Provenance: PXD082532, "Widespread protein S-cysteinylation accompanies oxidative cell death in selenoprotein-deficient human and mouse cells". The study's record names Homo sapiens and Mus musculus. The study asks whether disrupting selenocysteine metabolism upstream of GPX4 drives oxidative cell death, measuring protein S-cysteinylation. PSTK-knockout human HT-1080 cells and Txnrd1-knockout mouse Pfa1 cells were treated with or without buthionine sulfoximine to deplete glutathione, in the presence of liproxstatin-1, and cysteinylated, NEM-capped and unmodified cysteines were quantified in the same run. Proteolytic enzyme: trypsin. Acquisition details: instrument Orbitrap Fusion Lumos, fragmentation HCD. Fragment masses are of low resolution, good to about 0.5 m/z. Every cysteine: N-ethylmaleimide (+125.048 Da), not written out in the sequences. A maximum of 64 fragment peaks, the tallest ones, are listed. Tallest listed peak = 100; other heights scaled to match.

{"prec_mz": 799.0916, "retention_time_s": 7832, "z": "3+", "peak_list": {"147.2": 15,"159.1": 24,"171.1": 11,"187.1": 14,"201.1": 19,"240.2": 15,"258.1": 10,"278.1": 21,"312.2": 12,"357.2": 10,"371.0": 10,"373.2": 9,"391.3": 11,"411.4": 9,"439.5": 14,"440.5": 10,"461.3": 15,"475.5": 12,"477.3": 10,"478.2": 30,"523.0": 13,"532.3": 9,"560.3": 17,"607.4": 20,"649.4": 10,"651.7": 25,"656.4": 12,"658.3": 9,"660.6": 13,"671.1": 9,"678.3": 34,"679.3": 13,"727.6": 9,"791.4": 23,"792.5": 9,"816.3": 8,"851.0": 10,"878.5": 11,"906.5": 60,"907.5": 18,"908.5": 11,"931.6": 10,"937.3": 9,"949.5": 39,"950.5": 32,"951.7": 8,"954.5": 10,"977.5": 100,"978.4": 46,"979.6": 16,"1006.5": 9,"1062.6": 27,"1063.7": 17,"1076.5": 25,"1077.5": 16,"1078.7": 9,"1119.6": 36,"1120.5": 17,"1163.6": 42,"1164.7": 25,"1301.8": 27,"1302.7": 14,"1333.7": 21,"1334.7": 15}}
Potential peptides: {"[Acetyl]-LKGYTSWAIGLSVADLAESIMK": 0.50}
Neutral mass: 2394.253 Da
Assignments:
147.2 → y1
159.1 → W immonium
171.1 → b3^2+
278.1 → y2
391.3 → y3
461.3 → y4-NH3
475.5 → b8^2+
478.2 → y4
560.3 → b10^2+
607.4 → y5
660.6 → b12^2+
678.3 → y6
679.3 → y6 13C
791.4 → y7
792.5 → y7 13C
878.5 → b7
906.5 → y8
907.5 → y8 13C
949.5 → b8
977.5 → y9
978.4 → y9 13C
1062.6 → b9
1063.7 → b9 13C
1076.5 → y10
1077.5 → y10 13C
1119.6 → b10
1163.6 → y11
1164.7 → y11 13C
1333.7 → y13
1334.7 → y13 13C